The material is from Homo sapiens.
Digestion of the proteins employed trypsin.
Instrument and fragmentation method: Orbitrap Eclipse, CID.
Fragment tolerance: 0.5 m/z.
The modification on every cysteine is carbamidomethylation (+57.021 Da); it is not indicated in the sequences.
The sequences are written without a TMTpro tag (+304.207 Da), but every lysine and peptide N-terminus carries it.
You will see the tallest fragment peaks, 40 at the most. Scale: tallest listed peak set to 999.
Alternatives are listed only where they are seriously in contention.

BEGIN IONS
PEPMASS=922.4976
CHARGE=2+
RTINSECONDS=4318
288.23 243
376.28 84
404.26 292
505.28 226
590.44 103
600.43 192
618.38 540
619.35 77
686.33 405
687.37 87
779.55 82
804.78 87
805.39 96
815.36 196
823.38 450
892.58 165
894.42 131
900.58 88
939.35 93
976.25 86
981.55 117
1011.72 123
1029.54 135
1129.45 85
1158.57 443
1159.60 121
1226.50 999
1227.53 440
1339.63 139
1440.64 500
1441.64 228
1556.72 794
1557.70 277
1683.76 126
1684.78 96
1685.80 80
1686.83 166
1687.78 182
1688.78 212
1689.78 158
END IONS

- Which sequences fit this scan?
  VTLPGQEEPWDIR
Estimated probability: 0.99

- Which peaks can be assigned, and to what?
  288.23 y2; 376.28 a1; 404.26 b1; 505.28 b2; 590.44 a3; 600.43 b3-H2O; 618.38 b3; 619.35 b3 iso1; 686.33 y5; 687.37 y5 iso1; 815.36 y6; 900.58 b6; 1029.54 b7; 1129.45 y9; 1158.57 b8; 1159.60 b8 iso1; 1226.50 y10; 1227.53 y10 iso1; 1339.63 y11; 1440.64 y12; 1556.72 b11; 1557.70 b11 iso1

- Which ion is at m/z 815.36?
  m/z 815.36 is identified as y6, representing the last 6 residues (EPWDIR), charge 1+.